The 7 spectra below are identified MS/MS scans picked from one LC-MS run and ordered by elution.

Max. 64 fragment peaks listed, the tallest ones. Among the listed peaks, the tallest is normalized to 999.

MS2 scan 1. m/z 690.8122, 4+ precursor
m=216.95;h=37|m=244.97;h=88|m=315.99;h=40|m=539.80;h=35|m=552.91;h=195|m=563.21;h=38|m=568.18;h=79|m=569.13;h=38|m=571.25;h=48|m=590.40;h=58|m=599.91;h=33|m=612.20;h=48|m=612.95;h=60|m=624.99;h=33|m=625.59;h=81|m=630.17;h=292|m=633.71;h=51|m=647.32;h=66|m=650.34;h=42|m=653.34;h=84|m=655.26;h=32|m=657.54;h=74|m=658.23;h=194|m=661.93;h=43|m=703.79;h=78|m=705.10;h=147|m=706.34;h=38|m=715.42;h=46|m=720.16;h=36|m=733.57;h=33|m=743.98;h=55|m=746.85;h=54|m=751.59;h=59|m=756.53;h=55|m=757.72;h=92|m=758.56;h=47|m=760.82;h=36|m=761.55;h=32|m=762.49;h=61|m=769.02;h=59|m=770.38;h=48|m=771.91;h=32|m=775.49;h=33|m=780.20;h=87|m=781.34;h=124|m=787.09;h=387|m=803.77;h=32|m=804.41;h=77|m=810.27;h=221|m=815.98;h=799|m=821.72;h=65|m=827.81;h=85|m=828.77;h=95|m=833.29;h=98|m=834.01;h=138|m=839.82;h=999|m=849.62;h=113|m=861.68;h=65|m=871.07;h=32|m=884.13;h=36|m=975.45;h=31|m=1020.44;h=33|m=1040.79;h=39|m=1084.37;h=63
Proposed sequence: DEASSYGKRFVINSQNC[Carbamidomethyl]VHC[Carbamidomethyl]KTC[Carbamidomethyl]
Conf.: firm
Peaks accounted for:
m=216.95;h=37 a2|m=244.97;h=88 b2|m=315.99;h=40 b3|m=539.80;h=35 unknown|m=552.91;h=195 unknown|m=563.21;h=38 unknown|m=568.18;h=79 y4|m=569.13;h=38 y4 iso1|m=571.25;h=48 unknown|m=590.40;h=58 unknown|m=599.91;h=33 unknown|m=612.20;h=48 unknown|m=612.95;h=60 unknown|m=624.99;h=33 unknown|m=625.59;h=81 unknown|m=630.17;h=292 unknown|m=633.71;h=51 unknown|m=647.32;h=66 unknown|m=650.34;h=42 unknown|m=653.34;h=84 b6|m=655.26;h=32 unknown|m=657.54;h=74 unknown|m=658.23;h=194 unknown|m=661.93;h=43 unknown|m=703.79;h=78 unknown|m=705.10;h=147 y5|m=706.34;h=38 unknown|m=715.42;h=46 unknown|m=720.16;h=36 unknown|m=733.57;h=33 unknown|m=743.98;h=55 unknown|m=746.85;h=54 unknown|m=751.59;h=59 unknown|m=756.53;h=55 unknown|m=757.72;h=92 y18^3+|m=758.56;h=47 unknown|m=760.82;h=36 y12^2+|m=761.55;h=32 unknown|m=762.49;h=61 unknown|m=769.02;h=59 unknown|m=770.38;h=48 unknown|m=771.91;h=32 unknown|m=775.49;h=33 unknown|m=780.20;h=87 unknown|m=781.34;h=124 unknown|m=787.09;h=387 y19^3+|m=803.77;h=32 unknown|m=804.41;h=77 y6|m=810.27;h=221 y13^2+ or a8|m=815.98;h=799 y20^3+|m=821.72;h=65 unknown|m=827.81;h=85 b21^3+|m=828.77;h=95 unknown|m=833.29;h=98 unknown|m=834.01;h=138 unknown|m=839.82;h=999 y21^3+|m=849.62;h=113 unknown|m=861.68;h=65 unknown|m=871.07;h=32 unknown|m=884.13;h=36 unknown|m=975.45;h=31 unknown|m=1020.44;h=33 unknown|m=1040.79;h=39 unknown|m=1084.37;h=63 unknown

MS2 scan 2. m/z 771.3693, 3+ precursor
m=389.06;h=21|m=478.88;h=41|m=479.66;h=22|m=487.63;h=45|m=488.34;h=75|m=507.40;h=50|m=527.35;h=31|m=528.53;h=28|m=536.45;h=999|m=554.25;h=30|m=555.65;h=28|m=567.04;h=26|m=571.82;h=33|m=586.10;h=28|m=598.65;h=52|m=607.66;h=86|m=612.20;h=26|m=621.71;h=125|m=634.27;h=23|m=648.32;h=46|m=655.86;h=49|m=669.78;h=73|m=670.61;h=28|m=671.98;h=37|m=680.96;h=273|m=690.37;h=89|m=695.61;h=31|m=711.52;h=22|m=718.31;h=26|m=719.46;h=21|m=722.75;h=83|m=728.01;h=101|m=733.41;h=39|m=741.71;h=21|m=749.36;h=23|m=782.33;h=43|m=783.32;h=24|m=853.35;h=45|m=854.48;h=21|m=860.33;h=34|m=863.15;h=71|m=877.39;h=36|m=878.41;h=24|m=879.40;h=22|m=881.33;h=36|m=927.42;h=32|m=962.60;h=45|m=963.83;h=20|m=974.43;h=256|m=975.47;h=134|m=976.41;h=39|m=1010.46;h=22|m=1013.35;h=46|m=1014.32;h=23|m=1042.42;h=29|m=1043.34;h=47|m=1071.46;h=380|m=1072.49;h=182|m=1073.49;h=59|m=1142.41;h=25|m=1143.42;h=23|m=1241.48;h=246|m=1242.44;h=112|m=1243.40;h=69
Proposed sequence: DLC[Carbamidomethyl]AKHGVEC[Carbamidomethyl]APPQTC[Carbamidomethyl]SRLL
Conf.: firm
Peaks accounted for:
m=389.06;h=21 b3|m=478.88;h=41 unknown|m=479.66;h=22 unknown|m=487.63;h=45 unknown|m=488.34;h=75 y4|m=507.40;h=50 unknown|m=527.35;h=31 unknown|m=528.53;h=28 unknown|m=536.45;h=999 y9^2+|m=554.25;h=30 unknown|m=555.65;h=28 unknown|m=567.04;h=26 unknown|m=571.82;h=33 y10^2+|m=586.10;h=28 unknown|m=598.65;h=52 unknown|m=607.66;h=86 unknown|m=612.20;h=26 unknown|m=621.71;h=125 b11^2+|m=634.27;h=23 unknown|m=648.32;h=46 y5|m=655.86;h=49 unknown|m=669.78;h=73 b12^2+|m=670.61;h=28 unknown|m=671.98;h=37 unknown|m=680.96;h=273 unknown|m=690.37;h=89 b18^3+|m=695.61;h=31 unknown|m=711.52;h=22 unknown|m=718.31;h=26 b13^2+|m=719.46;h=21 unknown|m=722.75;h=83 unknown|m=728.01;h=101 b19^3+|m=733.41;h=39 unknown|m=741.71;h=21 unknown|m=749.36;h=23 y6|m=782.33;h=43 unknown|m=783.32;h=24 unknown|m=853.35;h=45 unknown|m=854.48;h=21 unknown|m=860.33;h=34 y7-NH3|m=863.15;h=71 unknown|m=877.39;h=36 y7|m=878.41;h=24 y7 iso1|m=879.40;h=22 unknown|m=881.33;h=36 b8|m=927.42;h=32 unknown|m=962.60;h=45 y17^2+|m=963.83;h=20 unknown|m=974.43;h=256 y8|m=975.47;h=134 y8 iso1|m=976.41;h=39 unknown|m=1010.46;h=22 b9|m=1013.35;h=46 unknown|m=1014.32;h=23 unknown|m=1042.42;h=29 y18^2+|m=1043.34;h=47 unknown|m=1071.46;h=380 y9|m=1072.49;h=182 y9 iso1|m=1073.49;h=59 unknown|m=1142.41;h=25 unknown|m=1143.42;h=23 unknown|m=1241.48;h=246 b11|m=1242.44;h=112 b11 iso1|m=1243.40;h=69 unknown

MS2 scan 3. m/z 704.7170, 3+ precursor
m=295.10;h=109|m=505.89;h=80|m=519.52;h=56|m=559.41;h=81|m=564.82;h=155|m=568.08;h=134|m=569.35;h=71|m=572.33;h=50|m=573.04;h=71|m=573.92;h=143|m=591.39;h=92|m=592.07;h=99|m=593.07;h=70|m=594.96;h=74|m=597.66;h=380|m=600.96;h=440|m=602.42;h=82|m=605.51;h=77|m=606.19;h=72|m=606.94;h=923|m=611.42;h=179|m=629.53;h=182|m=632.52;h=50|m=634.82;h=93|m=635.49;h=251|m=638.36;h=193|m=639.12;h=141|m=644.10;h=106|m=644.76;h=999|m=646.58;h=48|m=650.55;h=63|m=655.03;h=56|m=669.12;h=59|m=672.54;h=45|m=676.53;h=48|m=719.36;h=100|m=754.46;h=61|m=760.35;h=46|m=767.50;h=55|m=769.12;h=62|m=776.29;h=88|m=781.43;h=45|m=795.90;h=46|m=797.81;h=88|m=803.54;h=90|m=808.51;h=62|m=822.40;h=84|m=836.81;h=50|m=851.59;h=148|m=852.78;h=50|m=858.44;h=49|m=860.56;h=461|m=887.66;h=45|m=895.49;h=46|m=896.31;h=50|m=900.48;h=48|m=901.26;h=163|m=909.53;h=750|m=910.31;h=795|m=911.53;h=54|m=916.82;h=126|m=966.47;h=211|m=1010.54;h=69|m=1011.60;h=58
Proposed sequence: DVKATEHTQPTKTPAIVIY
Conf.: firm
Peaks accounted for:
m=295.10;h=109 y2|m=505.89;h=80 b9^2+|m=519.52;h=56 unknown|m=559.41;h=81 unknown|m=564.82;h=155 unknown|m=568.08;h=134 unknown|m=569.35;h=71 unknown|m=572.33;h=50 unknown|m=573.04;h=71 unknown|m=573.92;h=143 b16^3+|m=591.39;h=92 unknown|m=592.07;h=99 unknown|m=593.07;h=70 unknown|m=594.96;h=74 unknown|m=597.66;h=380 unknown|m=600.96;h=440 unknown|m=602.42;h=82 unknown|m=605.51;h=77 unknown|m=606.19;h=72 unknown|m=606.94;h=923 b17^3+ or y11-H2O^2+|m=611.42;h=179 unknown|m=629.53;h=182 unknown|m=632.52;h=50 unknown|m=634.82;h=93 unknown|m=635.49;h=251 unknown|m=638.36;h=193 unknown|m=639.12;h=141 unknown|m=644.10;h=106 b6|m=644.76;h=999 b18^3+|m=646.58;h=48 unknown|m=650.55;h=63 unknown|m=655.03;h=56 unknown|m=669.12;h=59 unknown|m=672.54;h=45 unknown|m=676.53;h=48 unknown|m=719.36;h=100 b13^2+|m=754.46;h=61 unknown|m=760.35;h=46 unknown|m=767.50;h=55 unknown|m=769.12;h=62 unknown|m=776.29;h=88 y7|m=781.43;h=45 b7|m=795.90;h=46 unknown|m=797.81;h=88 unknown|m=803.54;h=90 b15^2+|m=808.51;h=62 unknown|m=822.40;h=84 unknown|m=836.81;h=50 unknown|m=851.59;h=148 unknown|m=852.78;h=50 unknown|m=858.44;h=49 unknown|m=860.56;h=461 unknown|m=887.66;h=45 unknown|m=895.49;h=46 unknown|m=896.31;h=50 unknown|m=900.48;h=48 unknown|m=901.26;h=163 unknown|m=909.53;h=750 b17^2+|m=910.31;h=795 unknown|m=911.53;h=54 unknown|m=916.82;h=126 unknown|m=966.47;h=211 b18^2+|m=1010.54;h=69 b9|m=1011.60;h=58 unknown

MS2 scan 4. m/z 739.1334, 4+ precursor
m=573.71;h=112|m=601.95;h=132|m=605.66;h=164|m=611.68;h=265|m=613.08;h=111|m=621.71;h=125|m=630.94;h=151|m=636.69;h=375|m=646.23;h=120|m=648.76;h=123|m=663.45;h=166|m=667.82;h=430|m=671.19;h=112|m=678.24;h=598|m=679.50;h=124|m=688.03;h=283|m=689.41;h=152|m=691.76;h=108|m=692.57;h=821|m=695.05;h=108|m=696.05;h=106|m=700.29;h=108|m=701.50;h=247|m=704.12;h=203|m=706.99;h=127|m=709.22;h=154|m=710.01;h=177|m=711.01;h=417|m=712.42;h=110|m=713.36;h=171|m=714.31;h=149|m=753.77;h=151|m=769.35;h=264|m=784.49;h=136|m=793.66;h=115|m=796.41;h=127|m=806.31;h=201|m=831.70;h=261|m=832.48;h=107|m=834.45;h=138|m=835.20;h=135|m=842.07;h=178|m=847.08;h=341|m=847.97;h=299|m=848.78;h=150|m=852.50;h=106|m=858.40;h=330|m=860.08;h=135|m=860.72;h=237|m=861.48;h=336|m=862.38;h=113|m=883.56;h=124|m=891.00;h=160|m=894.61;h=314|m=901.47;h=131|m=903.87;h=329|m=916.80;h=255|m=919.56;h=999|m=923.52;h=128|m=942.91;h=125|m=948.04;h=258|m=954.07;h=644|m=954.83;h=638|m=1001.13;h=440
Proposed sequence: DATKC[Carbamidomethyl]TELKPDWAKGWSRKGAALHGLG
Conf.: good
Peaks accounted for:
m=573.71;h=112 unknown|m=601.95;h=132 unknown|m=605.66;h=164 unknown|m=611.68;h=265 unknown|m=613.08;h=111 unknown|m=621.71;h=125 unknown|m=630.94;h=151 unknown|m=636.69;h=375 y18^3+|m=646.23;h=120 unknown|m=648.76;h=123 unknown|m=663.45;h=166 unknown|m=667.82;h=430 unknown|m=671.19;h=112 unknown|m=678.24;h=598 unknown|m=679.50;h=124 unknown|m=688.03;h=283 unknown|m=689.41;h=152 unknown|m=691.76;h=108 unknown|m=692.57;h=821 unknown|m=695.05;h=108 unknown|m=696.05;h=106 unknown|m=700.29;h=108 unknown|m=701.50;h=247 unknown|m=704.12;h=203 unknown|m=706.99;h=127 unknown|m=709.22;h=154 unknown|m=710.01;h=177 unknown|m=711.01;h=417 unknown|m=712.42;h=110 unknown|m=713.36;h=171 unknown|m=714.31;h=149 unknown|m=753.77;h=151 unknown|m=769.35;h=264 unknown|m=784.49;h=136 unknown|m=793.66;h=115 unknown|m=796.41;h=127 unknown|m=806.31;h=201 b7|m=831.70;h=261 unknown|m=832.48;h=107 unknown|m=834.45;h=138 unknown|m=835.20;h=135 unknown|m=842.07;h=178 unknown|m=847.08;h=341 y23^3+|m=847.97;h=299 unknown|m=848.78;h=150 unknown|m=852.50;h=106 unknown|m=858.40;h=330 unknown|m=860.08;h=135 unknown|m=860.72;h=237 unknown|m=861.48;h=336 unknown|m=862.38;h=113 unknown|m=883.56;h=124 unknown|m=891.00;h=160 unknown|m=894.61;h=314 unknown|m=901.47;h=131 unknown|m=903.87;h=329 unknown|m=916.80;h=255 unknown|m=919.56;h=999 b8|m=923.52;h=128 unknown|m=942.91;h=125 unknown|m=948.04;h=258 unknown|m=954.07;h=644 y18^2+|m=954.83;h=638 unknown|m=1001.13;h=440 unknown

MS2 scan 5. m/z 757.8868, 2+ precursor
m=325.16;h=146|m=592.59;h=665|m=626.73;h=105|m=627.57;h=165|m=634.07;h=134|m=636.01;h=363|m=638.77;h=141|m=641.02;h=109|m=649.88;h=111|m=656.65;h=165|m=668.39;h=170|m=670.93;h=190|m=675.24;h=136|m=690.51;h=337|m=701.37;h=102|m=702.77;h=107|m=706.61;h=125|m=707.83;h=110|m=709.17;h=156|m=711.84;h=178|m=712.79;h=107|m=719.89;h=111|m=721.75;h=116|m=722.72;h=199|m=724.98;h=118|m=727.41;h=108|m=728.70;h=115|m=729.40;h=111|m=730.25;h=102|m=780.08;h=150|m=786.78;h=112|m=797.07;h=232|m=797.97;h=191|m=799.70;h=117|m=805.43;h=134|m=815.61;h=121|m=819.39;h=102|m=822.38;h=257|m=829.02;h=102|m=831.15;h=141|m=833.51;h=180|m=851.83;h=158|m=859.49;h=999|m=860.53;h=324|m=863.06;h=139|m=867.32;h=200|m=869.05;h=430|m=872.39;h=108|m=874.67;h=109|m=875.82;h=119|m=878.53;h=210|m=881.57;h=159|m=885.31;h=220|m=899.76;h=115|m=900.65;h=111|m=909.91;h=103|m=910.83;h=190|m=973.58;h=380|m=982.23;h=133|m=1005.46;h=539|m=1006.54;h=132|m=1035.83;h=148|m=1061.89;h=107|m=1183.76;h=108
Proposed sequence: DESPINPSSITGLGK
Conf.: good
Peaks accounted for:
m=325.16;h=146 unknown|m=592.59;h=665 y12^2+|m=626.73;h=105 unknown|m=627.57;h=165 unknown|m=634.07;h=134 unknown|m=636.01;h=363 y13^2+|m=638.77;h=141 unknown|m=641.02;h=109 unknown|m=649.88;h=111 unknown|m=656.65;h=165 unknown|m=668.39;h=170 unknown|m=670.93;h=190 unknown|m=675.24;h=136 unknown|m=690.51;h=337 unknown|m=701.37;h=102 unknown|m=702.77;h=107 unknown|m=706.61;h=125 unknown|m=707.83;h=110 unknown|m=709.17;h=156 unknown|m=711.84;h=178 unknown|m=712.79;h=107 unknown|m=719.89;h=111 unknown|m=721.75;h=116 unknown|m=722.72;h=199 unknown|m=724.98;h=118 unknown|m=727.41;h=108 unknown|m=728.70;h=115 unknown|m=729.40;h=111 unknown|m=730.25;h=102 unknown|m=780.08;h=150 unknown|m=786.78;h=112 unknown|m=797.07;h=232 unknown|m=797.97;h=191 unknown|m=799.70;h=117 unknown|m=805.43;h=134 unknown|m=815.61;h=121 unknown|m=819.39;h=102 unknown|m=822.38;h=257 b8-H2O|m=829.02;h=102 unknown|m=831.15;h=141 unknown|m=833.51;h=180 unknown|m=851.83;h=158 unknown|m=859.49;h=999 y9|m=860.53;h=324 y9 iso1|m=863.06;h=139 unknown|m=867.32;h=200 unknown|m=869.05;h=430 unknown|m=872.39;h=108 unknown|m=874.67;h=109 unknown|m=875.82;h=119 unknown|m=878.53;h=210 unknown|m=881.57;h=159 unknown|m=885.31;h=220 unknown|m=899.76;h=115 unknown|m=900.65;h=111 unknown|m=909.91;h=103 unknown|m=910.83;h=190 unknown|m=973.58;h=380 y10|m=982.23;h=133 unknown|m=1005.46;h=539 unknown|m=1006.54;h=132 unknown|m=1035.83;h=148 unknown|m=1061.89;h=107 unknown|m=1183.76;h=108 y12

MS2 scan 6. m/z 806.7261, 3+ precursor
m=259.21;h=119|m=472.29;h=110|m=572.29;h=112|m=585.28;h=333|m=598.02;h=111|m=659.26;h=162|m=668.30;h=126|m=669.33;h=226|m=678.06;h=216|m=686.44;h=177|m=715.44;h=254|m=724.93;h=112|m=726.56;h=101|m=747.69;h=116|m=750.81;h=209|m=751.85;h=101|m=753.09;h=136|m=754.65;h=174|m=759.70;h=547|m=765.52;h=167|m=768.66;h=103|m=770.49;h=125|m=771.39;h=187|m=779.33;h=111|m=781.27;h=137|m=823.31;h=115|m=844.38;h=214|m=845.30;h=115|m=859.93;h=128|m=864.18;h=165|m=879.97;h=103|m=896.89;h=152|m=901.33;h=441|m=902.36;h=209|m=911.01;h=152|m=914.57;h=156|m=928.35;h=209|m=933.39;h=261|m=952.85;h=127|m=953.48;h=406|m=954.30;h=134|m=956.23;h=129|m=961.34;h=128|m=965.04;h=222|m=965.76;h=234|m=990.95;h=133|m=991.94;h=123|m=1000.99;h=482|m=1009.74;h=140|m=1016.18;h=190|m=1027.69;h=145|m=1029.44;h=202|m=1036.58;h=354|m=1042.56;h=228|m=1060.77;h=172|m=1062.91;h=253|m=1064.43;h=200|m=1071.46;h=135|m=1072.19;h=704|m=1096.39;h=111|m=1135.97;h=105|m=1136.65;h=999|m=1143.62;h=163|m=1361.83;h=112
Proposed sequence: DLATLPGTAKEVSAYGPEGAAAAEE
Conf.: good
Peaks accounted for:
m=259.21;h=119 unknown|m=472.29;h=110 y5-H2O|m=572.29;h=112 unknown|m=585.28;h=333 unknown|m=598.02;h=111 unknown|m=659.26;h=162 unknown|m=668.30;h=126 b7|m=669.33;h=226 unknown|m=678.06;h=216 b14^2+|m=686.44;h=177 unknown|m=715.44;h=254 unknown|m=724.93;h=112 unknown|m=726.56;h=101 unknown|m=747.69;h=116 unknown|m=750.81;h=209 unknown|m=751.85;h=101 unknown|m=753.09;h=136 unknown|m=754.65;h=174 unknown|m=759.70;h=547 b15^2+|m=765.52;h=167 unknown|m=768.66;h=103 unknown|m=770.49;h=125 unknown|m=771.39;h=187 unknown|m=779.33;h=111 unknown|m=781.27;h=137 unknown|m=823.31;h=115 unknown|m=844.38;h=214 y9|m=845.30;h=115 y9 iso1|m=859.93;h=128 unknown|m=864.18;h=165 unknown|m=879.97;h=103 unknown|m=896.89;h=152 unknown|m=901.33;h=441 y10|m=902.36;h=209 y10 iso1|m=911.01;h=152 unknown|m=914.57;h=156 unknown|m=928.35;h=209 unknown|m=933.39;h=261 unknown|m=952.85;h=127 y20^2+|m=953.48;h=406 unknown|m=954.30;h=134 unknown|m=956.23;h=129 unknown|m=961.34;h=128 unknown|m=965.04;h=222 b20^2+|m=965.76;h=234 unknown|m=990.95;h=133 unknown|m=991.94;h=123 unknown|m=1000.99;h=482 b21^2+|m=1009.74;h=140 y21^2+|m=1016.18;h=190 unknown|m=1027.69;h=145 unknown|m=1029.44;h=202 unknown|m=1036.58;h=354 unknown|m=1042.56;h=228 unknown|m=1060.77;h=172 unknown|m=1062.91;h=253 unknown|m=1064.43;h=200 y11|m=1071.46;h=135 b23^2+|m=1072.19;h=704 unknown|m=1096.39;h=111 unknown|m=1135.97;h=105 b24^2+|m=1136.65;h=999 unknown|m=1143.62;h=163 unknown|m=1361.83;h=112 unknown

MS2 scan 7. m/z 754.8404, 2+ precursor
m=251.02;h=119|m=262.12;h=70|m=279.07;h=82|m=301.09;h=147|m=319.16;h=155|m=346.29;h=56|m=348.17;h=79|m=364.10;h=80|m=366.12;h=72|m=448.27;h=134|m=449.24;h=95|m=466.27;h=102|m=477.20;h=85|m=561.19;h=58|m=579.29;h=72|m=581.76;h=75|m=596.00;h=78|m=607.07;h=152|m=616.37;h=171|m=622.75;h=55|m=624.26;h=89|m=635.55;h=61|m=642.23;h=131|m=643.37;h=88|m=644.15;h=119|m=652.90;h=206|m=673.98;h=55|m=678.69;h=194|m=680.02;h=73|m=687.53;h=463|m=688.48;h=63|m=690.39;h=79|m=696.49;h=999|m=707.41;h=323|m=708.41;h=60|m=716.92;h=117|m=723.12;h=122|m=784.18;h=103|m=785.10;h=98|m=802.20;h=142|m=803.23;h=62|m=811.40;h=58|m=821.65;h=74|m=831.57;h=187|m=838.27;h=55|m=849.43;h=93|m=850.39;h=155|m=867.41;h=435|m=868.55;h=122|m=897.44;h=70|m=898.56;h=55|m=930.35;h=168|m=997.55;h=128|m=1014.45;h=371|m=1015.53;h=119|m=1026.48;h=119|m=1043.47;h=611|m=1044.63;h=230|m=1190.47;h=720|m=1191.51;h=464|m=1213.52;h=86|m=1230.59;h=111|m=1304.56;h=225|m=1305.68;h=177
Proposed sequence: DYSEFC[Carbamidomethyl]KLFNSV
Conf.: firm
Peaks accounted for:
m=251.02;h=119 a2|m=262.12;h=70 b2-NH3|m=279.07;h=82 b2|m=301.09;h=147 y3-H2O|m=319.16;h=155 y3|m=346.29;h=56 unknown|m=348.17;h=79 b3-H2O|m=364.10;h=80 unknown|m=366.12;h=72 b3|m=448.27;h=134 y4-H2O|m=449.24;h=95 unknown|m=466.27;h=102 y4|m=477.20;h=85 b4-H2O|m=561.19;h=58 y5-H2O|m=579.29;h=72 y5|m=581.76;h=75 unknown|m=596.00;h=78 unknown|m=607.07;h=152 unknown|m=616.37;h=171 unknown|m=622.75;h=55 unknown|m=624.26;h=89 b5-H2O|m=635.55;h=61 unknown|m=642.23;h=131 b5|m=643.37;h=88 unknown|m=644.15;h=119 unknown|m=652.90;h=206 b10^2+|m=673.98;h=55 unknown|m=678.69;h=194 unknown|m=680.02;h=73 unknown|m=687.53;h=463 unknown|m=688.48;h=63 unknown|m=690.39;h=79 y6-NH3|m=696.49;h=999 b11^2+|m=707.41;h=323 y6|m=708.41;h=60 y6 iso1|m=716.92;h=117 unknown|m=723.12;h=122 unknown|m=784.18;h=103 b6-H2O|m=785.10;h=98 unknown|m=802.20;h=142 b6|m=803.23;h=62 b6 iso1|m=811.40;h=58 unknown|m=821.65;h=74 unknown|m=831.57;h=187 unknown|m=838.27;h=55 unknown|m=849.43;h=93 y7-H2O|m=850.39;h=155 y7-NH3|m=867.41;h=435 y7|m=868.55;h=122 y7 iso1|m=897.44;h=70 unknown|m=898.56;h=55 unknown|m=930.35;h=168 b7|m=997.55;h=128 y8-NH3|m=1014.45;h=371 y8|m=1015.53;h=119 y8 iso1|m=1026.48;h=119 b8-NH3|m=1043.47;h=611 b8|m=1044.63;h=230 b8 iso1|m=1190.47;h=720 b9|m=1191.51;h=464 b9 iso1|m=1213.52;h=86 y10-NH3|m=1230.59;h=111 y10|m=1304.56;h=225 b10|m=1305.68;h=177 b10 iso1

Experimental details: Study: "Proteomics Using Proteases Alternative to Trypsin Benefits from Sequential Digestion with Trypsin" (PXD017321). The sample analysed here came from Schizosaccharomyces pombe OY26. Sample conditions: strain: oy26; material: whole cell lysate; extract: in-gel digest with AspN. The protease here was Asp-N. The fragmentation method was CID, and the measurements were made on LTQ Orbitrap Elite. Fragment tolerance: 0.5 m/z.